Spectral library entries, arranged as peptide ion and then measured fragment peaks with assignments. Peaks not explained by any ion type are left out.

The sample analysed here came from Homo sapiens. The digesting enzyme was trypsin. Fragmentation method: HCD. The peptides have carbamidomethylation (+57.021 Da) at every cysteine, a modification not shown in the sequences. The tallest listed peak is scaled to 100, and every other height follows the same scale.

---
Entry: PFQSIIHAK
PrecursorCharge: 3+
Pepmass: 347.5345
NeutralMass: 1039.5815
peaks:
  - {mz: 84.045, rel: 8, label: "immonium Q-NH3"}
  - {mz: 84.082, rel: 23, label: "immonium K-NH3"}
  - {mz: 86.097, rel: 100, label: "immonium L/I"}
  - {mz: 101.072, rel: 7, label: "immonium Q"}
  - {mz: 110.072, rel: 31, label: "immonium H"}
  - {mz: 120.081, rel: 68, label: "immonium F"}
  - {mz: 129.103, rel: 20, label: "y1-H2O"}
  - {mz: 130.087, rel: 9, label: "y1-NH3"}
  - {mz: 147.113, rel: 19, label: "y1"}
  - {mz: 178.108, rel: 7, label: "y3++"}
  - {mz: 181.109, rel: 4, label: "int. HA-CO"}
  - {mz: 200.140, rel: 3, label: "y2-H2O"}
  - {mz: 201.124, rel: 5, label: "y2-NH3"}
  - {mz: 209.104, rel: 21, label: "int. HA"}
  - {mz: 217.135, rel: 19, label: "a2"}
  - {mz: 218.151, rel: 13, label: "y2"}
  - {mz: 227.115, rel: 3, label: "b2-H2O"}
  - {mz: 245.129, rel: 10, label: "b2"}
  - {mz: 251.151, rel: 15, label: "int. IH"}
  - {mz: 276.134, rel: 5, label: "int. FQ"}
  - {mz: 322.188, rel: 7, label: "int. IHA"}
  - {mz: 337.199, rel: 3, label: "y3-H2O"}
  - {mz: 355.210, rel: 23, label: "y3"}
  - {mz: 373.188, rel: 11, label: "b3"}
  - {mz: 389.734, rel: 6, label: "y7-H2O++"}
  - {mz: 390.228, rel: 6, label: "y7-NH3++"}
  - {mz: 442.210, rel: 8, label: "b4-H2O"}
  - {mz: 451.268, rel: 3, label: "y4-NH3"}
  - {mz: 460.220, rel: 11, label: "b4"}
  - {mz: 468.293, rel: 14, label: "y4"}
  - {mz: 581.376, rel: 3, label: "y5"}
  - {mz: 668.409, rel: 8, label: "y6"}
  - {mz: 779.438, rel: 3, label: "y7-NH3"}
Reliability: 0.99

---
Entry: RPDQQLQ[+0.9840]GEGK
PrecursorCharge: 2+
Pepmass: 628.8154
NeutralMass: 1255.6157
peaks:
  - {mz: 101.072, rel: 5, label: "immonium Q"}
  - {mz: 101.108, rel: 5, label: "immonium K"}
  - {mz: 102.056, rel: 16, label: "immonium E"}
  - {mz: 112.088, rel: 8, label: "immonium R-NH3"}
  - {mz: 129.103, rel: 64, label: "y1-H2O"}
  - {mz: 130.087, rel: 27, label: "y1-NH3"}
  - {mz: 147.113, rel: 39, label: "y1"}
  - {mz: 186.124, rel: 23, label: "y2-H2O"}
  - {mz: 187.072, rel: 10, label: "int. Q[+0.9840]G"}
  - {mz: 187.108, rel: 8, label: "y2-NH3"}
  - {mz: 204.135, rel: 100, label: "y2"}
  - {mz: 244.094, rel: 5, label: "int. DQ"}
  - {mz: 254.161, rel: 21, label: "b2"}
  - {mz: 315.168, rel: 12, label: "y3-H2O"}
  - {mz: 333.177, rel: 8, label: "y3"}
  - {mz: 369.189, rel: 47, label: "b3"}
  - {mz: 390.199, rel: 46, label: "y4"}
  - {mz: 497.250, rel: 7, label: "b4"}
  - {mz: 501.233, rel: 7, label: "y5-H2O"}
  - {mz: 519.244, rel: 14, label: "y5"}
  - {mz: 619.813, rel: 31, label: "precursor-H2O++"}
  - {mz: 620.307, rel: 38, label: "precursor-NH3++"}
  - {mz: 625.306, rel: 17, label: "b5"}
  - {mz: 632.325, rel: 6, label: "y6"}
  - {mz: 710.395, rel: 13, label: "a6"}
  - {mz: 738.390, rel: 20, label: "b6"}
  - {mz: 839.436, rel: 9, label: "a7"}
  - {mz: 867.435, rel: 40, label: "b7"}
  - {mz: 871.420, rel: 6, label: "y8-NH3"}
  - {mz: 888.441, rel: 9, label: "y8"}
  - {mz: 924.456, rel: 18, label: "b8"}
  - {mz: 1025.502, rel: 14, label: "a9"}
  - {mz: 1053.498, rel: 44, label: "b9"}
  - {mz: 1100.527, rel: 5, label: "y10"}
  - {mz: 1110.520, rel: 17, label: "b10"}
Reliability: 0.99

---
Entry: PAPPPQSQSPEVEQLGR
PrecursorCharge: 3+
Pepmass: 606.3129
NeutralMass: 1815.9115
peaks:
  - {mz: 141.103, rel: 21, label: "a2"}
  - {mz: 169.098, rel: 29, label: "b2"}
  - {mz: 175.119, rel: 19, label: "y1"}
  - {mz: 195.113, rel: 6, label: "int. PP"}
  - {mz: 199.108, rel: 13, label: "int. PE-CO"}
  - {mz: 216.099, rel: 17, label: "int. QS"}
  - {mz: 226.119, rel: 13, label: "int. PQ"}
  - {mz: 227.103, rel: 20, label: "int. PE"}
  - {mz: 232.140, rel: 15, label: "y2"}
  - {mz: 266.151, rel: 8, label: "b3"}
  - {mz: 326.174, rel: 6, label: "int. PEV"}
  - {mz: 345.226, rel: 11, label: "y3"}
  - {mz: 351.205, rel: 7, label: "y6++"}
  - {mz: 363.204, rel: 36, label: "b4"}
  - {mz: 420.224, rel: 22, label: "int. PPPQ"}
  - {mz: 464.250, rel: 40, label: "y8++"}
  - {mz: 473.286, rel: 19, label: "y4"}
  - {mz: 507.259, rel: 7, label: "int. PPPQS"}
  - {mz: 588.316, rel: 18, label: "b6"}
  - {mz: 602.328, rel: 35, label: "y5"}
  - {mz: 635.318, rel: 8, label: "int. PPPQSQ"}
  - {mz: 701.397, rel: 40, label: "y6"}
  - {mz: 812.428, rel: 8, label: "y7-H2O"}
  - {mz: 830.440, rel: 22, label: "y7"}
  - {mz: 890.439, rel: 8, label: "b9"}
  - {mz: 927.491, rel: 100, label: "y8"}
  - {mz: 1014.523, rel: 35, label: "y9"}
  - {mz: 1229.620, rel: 7, label: "y11"}
Reliability: 0.99